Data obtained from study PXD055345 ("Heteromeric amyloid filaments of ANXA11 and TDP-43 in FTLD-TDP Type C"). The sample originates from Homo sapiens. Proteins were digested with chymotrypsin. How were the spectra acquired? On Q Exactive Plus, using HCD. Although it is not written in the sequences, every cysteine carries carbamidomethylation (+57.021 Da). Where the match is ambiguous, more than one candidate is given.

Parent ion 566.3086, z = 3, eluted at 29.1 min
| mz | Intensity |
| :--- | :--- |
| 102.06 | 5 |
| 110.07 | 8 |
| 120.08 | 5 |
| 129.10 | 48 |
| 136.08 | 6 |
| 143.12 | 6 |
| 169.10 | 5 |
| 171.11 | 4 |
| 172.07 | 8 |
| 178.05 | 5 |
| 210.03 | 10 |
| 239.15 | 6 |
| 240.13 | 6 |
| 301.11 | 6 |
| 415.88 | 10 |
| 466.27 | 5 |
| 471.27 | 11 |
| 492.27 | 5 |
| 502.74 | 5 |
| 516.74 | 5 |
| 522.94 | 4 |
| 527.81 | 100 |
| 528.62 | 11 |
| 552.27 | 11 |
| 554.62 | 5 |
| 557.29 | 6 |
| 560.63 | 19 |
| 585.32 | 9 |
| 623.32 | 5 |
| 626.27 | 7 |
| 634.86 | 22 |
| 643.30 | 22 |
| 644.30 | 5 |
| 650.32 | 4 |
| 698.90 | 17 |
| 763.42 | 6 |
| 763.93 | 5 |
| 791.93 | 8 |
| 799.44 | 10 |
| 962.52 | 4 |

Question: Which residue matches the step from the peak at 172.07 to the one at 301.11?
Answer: Gap: 129.04 | Match: glutamate (E) | Residue mass: 129.04

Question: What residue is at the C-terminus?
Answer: L/I (leucine or isoleucine).

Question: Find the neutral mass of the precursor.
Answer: 1695.904 Da, from (m/z − 1.00728) × 3.

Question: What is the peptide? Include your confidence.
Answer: NGEKVDVRPATRQNL
Conf.: confident

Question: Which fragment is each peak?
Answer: imm. E at 102.06; internal-PA at 169.10; b2 at 172.07; b3 at 301.11; y12 3+ at 466.27; y9 2+ at 527.81; precursor-NH3 3+ at 560.63; y10 2+ at 585.32; b6-NH3 at 626.27; y11 2+ at 634.86; b6 at 643.30; y12 2+ at 698.90; y13 2+ at 763.42; y14 2+ at 791.93; y7 at 799.44